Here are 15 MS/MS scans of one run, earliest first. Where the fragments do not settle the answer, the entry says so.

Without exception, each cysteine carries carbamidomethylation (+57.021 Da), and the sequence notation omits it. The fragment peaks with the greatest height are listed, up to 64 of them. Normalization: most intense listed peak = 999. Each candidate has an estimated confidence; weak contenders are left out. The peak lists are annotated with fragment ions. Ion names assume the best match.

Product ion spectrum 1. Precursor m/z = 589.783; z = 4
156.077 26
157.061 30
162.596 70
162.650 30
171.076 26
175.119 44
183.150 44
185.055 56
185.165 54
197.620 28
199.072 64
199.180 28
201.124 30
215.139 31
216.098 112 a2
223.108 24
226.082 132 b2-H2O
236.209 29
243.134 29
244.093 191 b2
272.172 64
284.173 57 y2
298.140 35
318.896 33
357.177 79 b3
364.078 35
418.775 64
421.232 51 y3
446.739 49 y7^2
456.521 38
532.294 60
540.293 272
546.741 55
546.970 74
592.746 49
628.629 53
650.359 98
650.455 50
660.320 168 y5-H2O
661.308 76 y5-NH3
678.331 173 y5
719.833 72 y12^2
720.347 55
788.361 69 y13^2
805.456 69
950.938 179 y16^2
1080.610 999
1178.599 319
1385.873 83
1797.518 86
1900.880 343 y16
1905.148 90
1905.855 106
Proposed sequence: NEIVPIDHTQDSDTLQEHHK
Certainty: 0.90
Chemical formula: C99H154N30O37; Calculated mass: 2355.1091 Da; Observed mass: 2355.103 Da; Order taken from the database: N1-E2, P5-D7, T9-D13, T14-L15, Q16-E17, H19-K20

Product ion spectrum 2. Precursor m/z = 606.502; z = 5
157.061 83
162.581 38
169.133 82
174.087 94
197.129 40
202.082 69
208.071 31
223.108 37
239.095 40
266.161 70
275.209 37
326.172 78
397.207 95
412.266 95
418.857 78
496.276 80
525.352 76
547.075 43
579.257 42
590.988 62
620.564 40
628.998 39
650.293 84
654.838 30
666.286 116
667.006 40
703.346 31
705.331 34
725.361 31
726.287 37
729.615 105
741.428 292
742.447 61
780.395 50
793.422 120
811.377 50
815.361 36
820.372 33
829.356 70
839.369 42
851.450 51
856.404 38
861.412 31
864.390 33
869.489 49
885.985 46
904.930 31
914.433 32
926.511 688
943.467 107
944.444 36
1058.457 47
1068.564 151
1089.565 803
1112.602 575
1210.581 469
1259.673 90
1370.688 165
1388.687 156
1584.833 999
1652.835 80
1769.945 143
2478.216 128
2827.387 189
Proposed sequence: unidentified
Observed mass: 3027.474 Da

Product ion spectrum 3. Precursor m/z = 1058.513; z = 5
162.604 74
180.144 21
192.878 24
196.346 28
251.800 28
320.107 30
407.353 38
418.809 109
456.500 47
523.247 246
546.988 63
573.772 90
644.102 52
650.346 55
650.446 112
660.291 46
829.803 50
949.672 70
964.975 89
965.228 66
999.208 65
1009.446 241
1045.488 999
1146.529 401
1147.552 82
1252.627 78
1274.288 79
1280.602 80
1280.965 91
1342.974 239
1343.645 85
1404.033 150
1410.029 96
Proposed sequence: no reliable match
Observed mass: 5287.529 Da

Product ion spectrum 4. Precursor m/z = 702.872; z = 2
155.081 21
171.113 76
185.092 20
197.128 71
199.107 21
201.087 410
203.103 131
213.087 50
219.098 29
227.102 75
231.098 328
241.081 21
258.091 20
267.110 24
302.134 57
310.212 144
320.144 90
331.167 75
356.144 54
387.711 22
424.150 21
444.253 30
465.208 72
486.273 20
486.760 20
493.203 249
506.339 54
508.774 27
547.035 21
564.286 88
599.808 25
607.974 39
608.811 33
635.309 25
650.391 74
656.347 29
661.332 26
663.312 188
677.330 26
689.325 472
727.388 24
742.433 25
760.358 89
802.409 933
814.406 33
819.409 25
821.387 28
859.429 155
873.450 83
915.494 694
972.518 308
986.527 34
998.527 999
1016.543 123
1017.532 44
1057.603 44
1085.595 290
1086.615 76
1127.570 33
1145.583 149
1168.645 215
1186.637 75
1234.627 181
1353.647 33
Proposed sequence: unassigned
Observed mass: 1403.729 Da

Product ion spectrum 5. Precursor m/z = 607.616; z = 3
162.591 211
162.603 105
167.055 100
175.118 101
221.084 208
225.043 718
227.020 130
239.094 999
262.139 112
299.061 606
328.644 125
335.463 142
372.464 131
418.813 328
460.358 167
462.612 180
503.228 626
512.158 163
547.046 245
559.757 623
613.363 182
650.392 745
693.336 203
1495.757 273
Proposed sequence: no reliable match
Observed mass: 1819.826 Da

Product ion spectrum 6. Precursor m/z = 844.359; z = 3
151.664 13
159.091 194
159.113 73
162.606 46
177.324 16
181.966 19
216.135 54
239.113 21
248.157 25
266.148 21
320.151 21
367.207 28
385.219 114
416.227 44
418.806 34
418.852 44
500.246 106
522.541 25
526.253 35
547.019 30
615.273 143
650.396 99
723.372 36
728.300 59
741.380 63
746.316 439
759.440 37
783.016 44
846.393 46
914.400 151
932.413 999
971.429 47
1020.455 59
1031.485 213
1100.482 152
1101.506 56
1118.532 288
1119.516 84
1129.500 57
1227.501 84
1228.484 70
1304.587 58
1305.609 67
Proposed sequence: none found
Observed mass: 2530.055 Da

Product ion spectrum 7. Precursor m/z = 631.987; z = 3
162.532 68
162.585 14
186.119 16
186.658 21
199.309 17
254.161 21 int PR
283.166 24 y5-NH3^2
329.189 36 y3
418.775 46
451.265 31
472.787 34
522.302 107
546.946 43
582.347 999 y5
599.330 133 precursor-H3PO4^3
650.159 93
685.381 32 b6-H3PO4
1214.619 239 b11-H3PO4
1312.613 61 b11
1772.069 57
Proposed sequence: RQFS(+79.97)ALVPAFDPRPGR
Certainty: 0.60
Observed mass: 1892.939 Da

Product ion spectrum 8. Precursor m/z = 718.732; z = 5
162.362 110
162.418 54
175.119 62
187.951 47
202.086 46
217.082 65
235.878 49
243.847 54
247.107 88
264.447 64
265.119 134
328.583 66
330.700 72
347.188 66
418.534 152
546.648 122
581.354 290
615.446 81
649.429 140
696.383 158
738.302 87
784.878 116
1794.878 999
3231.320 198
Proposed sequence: no peptide assigned
Observed mass: 3588.624 Da

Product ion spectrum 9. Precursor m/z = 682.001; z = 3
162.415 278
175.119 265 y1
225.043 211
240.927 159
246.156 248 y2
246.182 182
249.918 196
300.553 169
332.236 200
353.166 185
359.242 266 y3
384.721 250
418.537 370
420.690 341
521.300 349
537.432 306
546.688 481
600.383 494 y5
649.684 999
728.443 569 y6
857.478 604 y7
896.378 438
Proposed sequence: TRSSTS(+79.97)LTCLEQQILAR
Certainty: 0.20
Next best: TRSS(+79.97)TSLTCLEQQILAR (prob. 0.20); TRS(+79.97)STSLTCLEQQILAR (prob. 0.15); T(+79.97)RSSTSLTCLEQQILAR (prob. 0.10)
The doubt is over which residue is modified.
Observed mass: 2042.981 Da

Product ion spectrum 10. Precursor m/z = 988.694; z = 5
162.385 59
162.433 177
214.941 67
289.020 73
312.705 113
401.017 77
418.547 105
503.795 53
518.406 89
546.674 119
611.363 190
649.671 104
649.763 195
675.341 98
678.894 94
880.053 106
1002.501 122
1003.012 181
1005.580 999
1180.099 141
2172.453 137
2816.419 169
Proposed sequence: no peptide assigned
Observed mass: 4938.434 Da

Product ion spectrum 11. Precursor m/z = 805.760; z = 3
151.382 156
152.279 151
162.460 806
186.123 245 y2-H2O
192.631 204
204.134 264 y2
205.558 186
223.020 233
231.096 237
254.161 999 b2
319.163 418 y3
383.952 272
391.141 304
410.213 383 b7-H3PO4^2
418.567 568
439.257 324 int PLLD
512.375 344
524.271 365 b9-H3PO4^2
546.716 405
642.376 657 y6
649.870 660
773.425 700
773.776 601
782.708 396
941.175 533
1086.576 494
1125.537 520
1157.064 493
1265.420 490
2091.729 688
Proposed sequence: RPERPNS(+79.97)LDLSITTLPLLDGK
Certainty: 0.90
Chemical formula: C102H176N29O36P; Calculated mass: 2414.2570 Da; Observed mass: 2414.258 Da; Order taken from the database: R1-P2, E3-L15, P16-L18, G20-K21

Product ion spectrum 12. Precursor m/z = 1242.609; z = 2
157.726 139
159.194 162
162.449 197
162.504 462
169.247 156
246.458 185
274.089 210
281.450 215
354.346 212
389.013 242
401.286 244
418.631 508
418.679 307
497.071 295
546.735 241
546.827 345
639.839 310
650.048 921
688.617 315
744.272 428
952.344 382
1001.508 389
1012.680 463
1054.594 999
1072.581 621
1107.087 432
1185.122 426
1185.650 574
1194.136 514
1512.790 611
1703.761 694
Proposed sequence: no peptide assigned
Observed mass: 2483.203 Da

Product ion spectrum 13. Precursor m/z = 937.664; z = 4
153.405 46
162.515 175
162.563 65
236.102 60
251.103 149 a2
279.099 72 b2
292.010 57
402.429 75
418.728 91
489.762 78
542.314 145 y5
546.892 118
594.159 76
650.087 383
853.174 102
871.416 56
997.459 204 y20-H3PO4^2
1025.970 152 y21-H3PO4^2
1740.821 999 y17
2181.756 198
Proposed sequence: DYFGDFIEHYAQLGPSS(+79.97)PEQIAQSSAGDDGGPRR
Certainty: 0.45
Next best: DYFGDFIEHYAQLGPS(+79.97)SPEQIAQSSAGDDGGPRR (prob. 0.05)
The doubt is over which residue is modified.
Observed mass: 3746.627 Da

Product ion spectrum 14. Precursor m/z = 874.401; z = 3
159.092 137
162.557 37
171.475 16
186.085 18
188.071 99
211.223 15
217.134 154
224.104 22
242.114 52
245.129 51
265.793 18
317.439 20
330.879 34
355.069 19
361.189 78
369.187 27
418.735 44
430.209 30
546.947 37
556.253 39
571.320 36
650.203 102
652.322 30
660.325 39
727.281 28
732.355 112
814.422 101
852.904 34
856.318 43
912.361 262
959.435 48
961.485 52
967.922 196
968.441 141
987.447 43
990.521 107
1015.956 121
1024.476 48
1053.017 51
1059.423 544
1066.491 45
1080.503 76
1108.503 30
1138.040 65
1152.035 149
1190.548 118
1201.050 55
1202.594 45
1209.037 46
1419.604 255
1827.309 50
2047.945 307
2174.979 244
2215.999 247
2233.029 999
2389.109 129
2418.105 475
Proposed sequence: unidentified
Observed mass: 2620.181 Da

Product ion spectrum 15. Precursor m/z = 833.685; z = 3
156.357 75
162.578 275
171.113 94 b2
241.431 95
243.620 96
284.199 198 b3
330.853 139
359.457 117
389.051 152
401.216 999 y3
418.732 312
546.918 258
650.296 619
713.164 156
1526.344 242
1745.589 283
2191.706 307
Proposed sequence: AVLMTAVELLQDYDS(+79.97)S(+79.97)SDPER
Certainty: 0.10
Next best: AVLMTAVELLQDYDS(+79.97)SS(+79.97)DPER (prob. 0.05); AVLMTAVELLQDY(+79.97)DSSS(+79.97)DPER (prob. 0.05); AVLMTAVELLQDY(+79.97)DSS(+79.97)SDPER (prob. 0.05)
The doubt is over which residue is modified.
Observed mass: 2498.033 Da

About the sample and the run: The biological material was derived from Carassius carassius. Sample conditions: material: brain; extract: phosphopeptides (TiO2 enrichment). enzyme=trypsin. Instrument for these spectra: Q Exactive.